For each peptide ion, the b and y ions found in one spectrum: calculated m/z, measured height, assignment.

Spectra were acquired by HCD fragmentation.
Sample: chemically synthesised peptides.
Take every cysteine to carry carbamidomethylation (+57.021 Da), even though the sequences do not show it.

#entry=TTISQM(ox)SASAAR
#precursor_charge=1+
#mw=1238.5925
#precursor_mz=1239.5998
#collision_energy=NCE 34
m/z (Th),height,Ion
175.119,1.000,y_1
203.103,0.130,b_2
246.156,0.080,y_2
316.187,0.120,b_3
317.193,0.320,y_3
403.219,0.110,b_4
404.225,0.190,y_4
475.262,0.600,y_5
531.277,0.080,b_5
562.294,0.520,y_6

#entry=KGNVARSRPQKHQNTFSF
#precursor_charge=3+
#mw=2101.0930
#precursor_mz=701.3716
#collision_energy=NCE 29
m/z (Th),height,Ion
166.086,0.500,y_1
253.118,0.750,y_2
611.860,0.500,b_11++
680.389,0.500,b_12++
744.419,0.500,b_13++
801.440,0.500,b_14++
851.964,0.500,b_15++
925.498,1.000,b_16++

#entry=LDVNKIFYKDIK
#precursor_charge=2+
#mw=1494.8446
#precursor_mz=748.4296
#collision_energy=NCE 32
m/z (Th),height,Ion
147.113,0.530,y_1
229.118,0.480,b_2
260.197,1.000,y_2
328.187,0.150,b_3
342.208,0.110,b_6++
375.224,0.270,y_3
442.230,0.120,b_4
503.319,0.190,y_4
527.818,0.080,y_8++
561.321,0.040,b_9++
570.325,0.160,b_5
584.840,0.160,y_9++
618.835,0.260,b_10++
634.374,0.320,y_10++
666.382,0.360,y_5
675.377,0.080,b_11++
683.409,0.330,b_6
691.888,0.140,y_11++
813.451,0.680,y_6
830.477,0.110,b_7
926.535,0.560,y_7
993.540,0.110,b_8
1054.630,0.240,y_8
1121.635,0.050,b_9
1168.672,0.220,y_9
1236.662,0.210,b_10
1267.741,0.050,y_10
1349.746,0.080,b_11

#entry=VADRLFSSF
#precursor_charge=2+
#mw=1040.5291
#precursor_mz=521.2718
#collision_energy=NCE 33
m/z (Th),height,Ion
166.086,1.000,y_1
171.113,0.130,b_2
253.118,0.430,y_2
340.150,0.050,y_3
351.700,0.020,b_6++
442.241,0.120,b_4
555.325,0.130,b_5
702.393,0.430,b_6
756.404,0.060,y_6
789.425,0.390,b_7
871.431,0.400,y_7
876.457,0.390,b_8
942.468,0.470,y_8

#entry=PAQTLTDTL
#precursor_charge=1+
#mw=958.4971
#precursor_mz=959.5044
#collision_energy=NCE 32
m/z (Th),height,Ion
169.097,0.120,b_2
233.150,0.030,y_2
297.156,1.000,b_3
398.203,0.500,b_4
511.287,0.220,b_5
612.335,0.090,b_6
663.356,0.030,y_6
727.362,0.210,b_7
828.410,0.090,b_8

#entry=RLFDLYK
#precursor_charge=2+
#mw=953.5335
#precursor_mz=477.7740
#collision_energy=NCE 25
m/z (Th),height,Ion
147.113,0.583,y_1
310.176,0.250,y_2
423.260,0.458,y_3
532.288,1.000,b_4
645.372,0.792,b_5
808.435,0.792,b_6

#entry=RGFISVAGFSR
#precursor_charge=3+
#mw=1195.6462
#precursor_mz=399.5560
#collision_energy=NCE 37
m/z (Th),height,Ion
175.119,0.390,y_1
205.113,0.020,y_3++
214.130,0.040,b_2
262.151,0.210,y_2
281.161,0.020,b_5++
361.198,0.470,b_3
409.219,0.180,y_3
466.241,0.920,y_4
474.282,0.320,b_4
537.278,1.000,y_5
561.314,0.740,b_5
636.346,0.120,y_6
660.383,0.170,b_6
723.378,0.060,y_7

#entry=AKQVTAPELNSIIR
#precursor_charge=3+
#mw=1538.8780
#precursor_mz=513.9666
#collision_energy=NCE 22
m/z (Th),height,Ion
175.119,0.030,y_1
200.139,0.040,b_2
288.203,0.080,y_2
300.179,0.030,b_6++
301.685,0.060,y_5++
328.198,0.010,b_3
348.706,0.080,b_7++
358.227,0.100,y_6++
401.287,0.100,y_3
413.227,0.120,b_8++
427.266,0.080,b_4
469.769,0.100,b_9++
471.274,1.000,y_8++
488.319,0.250,y_4
506.793,0.140,y_9++
526.790,0.050,b_10++
528.314,0.110,b_5
557.317,0.030,y_10++
570.306,0.050,b_11++
599.351,0.430,b_6
602.362,0.490,y_5
670.880,0.010,y_12++
715.446,0.170,y_6
825.446,0.290,b_8
844.489,0.060,y_7
938.531,0.060,b_9
941.541,0.070,y_8

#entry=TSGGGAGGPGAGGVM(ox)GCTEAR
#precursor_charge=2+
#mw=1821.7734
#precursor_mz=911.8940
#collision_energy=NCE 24
m/z (Th),height,Ion
175.119,0.130,y_1
246.156,0.170,y_2
303.130,0.030,b_4
360.151,0.030,b_5
375.199,0.110,y_3
431.188,0.190,b_6
476.246,0.110,y_4
488.210,0.070,b_7
527.226,0.400,y_10++
545.231,0.220,b_8
636.277,0.060,y_5
639.782,0.430,y_13++
642.284,0.030,b_9
668.293,0.270,y_14++
693.298,0.400,y_6
696.803,0.390,y_15++
699.306,0.060,b_10
732.322,0.220,y_16++
760.833,0.220,y_17++
770.343,0.300,b_11
789.343,0.250,y_18++
817.854,0.720,y_19++
827.364,0.080,b_12
840.334,0.290,y_7
861.370,0.100,y_20++
939.402,0.080,y_8
983.454,0.170,b_14
996.424,0.290,y_9
1053.445,1.000,y_10
1124.482,0.170,y_11
1130.490,0.100,b_15
1181.504,0.120,y_12
1278.557,0.840,y_13
1335.578,0.340,y_14
1392.599,0.530,y_15
1448.589,0.030,b_18
1463.637,0.070,y_16
1520.658,0.030,y_17
1577.632,0.070,b_19
1648.669,0.040,b_20